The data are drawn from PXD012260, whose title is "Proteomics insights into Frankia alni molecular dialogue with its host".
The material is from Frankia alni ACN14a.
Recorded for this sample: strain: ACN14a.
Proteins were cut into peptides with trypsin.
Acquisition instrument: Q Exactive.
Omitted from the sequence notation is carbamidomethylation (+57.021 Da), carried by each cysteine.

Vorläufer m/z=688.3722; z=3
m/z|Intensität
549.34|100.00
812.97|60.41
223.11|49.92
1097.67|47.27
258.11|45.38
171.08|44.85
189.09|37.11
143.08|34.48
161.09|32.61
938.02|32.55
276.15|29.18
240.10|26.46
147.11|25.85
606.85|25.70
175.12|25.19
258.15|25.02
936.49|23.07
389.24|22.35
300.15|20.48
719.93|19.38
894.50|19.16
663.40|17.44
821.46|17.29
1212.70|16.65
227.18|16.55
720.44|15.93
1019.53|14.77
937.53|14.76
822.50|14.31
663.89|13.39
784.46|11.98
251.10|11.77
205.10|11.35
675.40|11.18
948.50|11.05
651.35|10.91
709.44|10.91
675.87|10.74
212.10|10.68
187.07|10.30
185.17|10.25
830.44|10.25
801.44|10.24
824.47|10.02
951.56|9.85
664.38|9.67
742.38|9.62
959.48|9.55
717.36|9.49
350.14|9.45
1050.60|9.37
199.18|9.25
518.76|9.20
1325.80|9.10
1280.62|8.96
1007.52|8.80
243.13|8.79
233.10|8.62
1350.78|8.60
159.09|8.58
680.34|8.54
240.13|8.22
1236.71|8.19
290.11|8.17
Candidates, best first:
1. STSYGELLDTRPQIIIEK 0.99
PTMs: none | Formula: C91H151N23O31 | Monoisotopic mass: 2062.0946 Da | Mass error: +0.1 ppm | Intensity explained: 63% | Backbone bonds with an ion: 11 of 17 | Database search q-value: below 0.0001 | Measured neutral mass: 2062.095 Da | Order not fixed by the main ion series: S1-T2, T10-I15
Ions assigned:
147.11 → y_1
161.09 → a_2
171.08 → b_2-H2O
187.07 → internal GE
189.09 → b_2
199.18 → internal LL-CO
223.11 → internal SY-CO
227.18 → internal LL
243.13 → internal EL
251.10 → internal SY
258.11 → b_3-H2O
258.15 → y_2-H2O
276.15 → y_2
300.15 → internal GEL
350.14 → internal YGE
389.24 → y_3
549.34 → y_9(2+)
606.85 → y_10(2+)
663.40 → y_11(2+)
719.93 → y_12(2+)
784.46 → y_13(2+)
812.97 → y_14(2+)
822.50 → y_7-H2O
894.50 → y_15(2+)
938.02 → y_16(2+)
1097.67 → y_9
1212.70 → y_10
1325.80 → y_11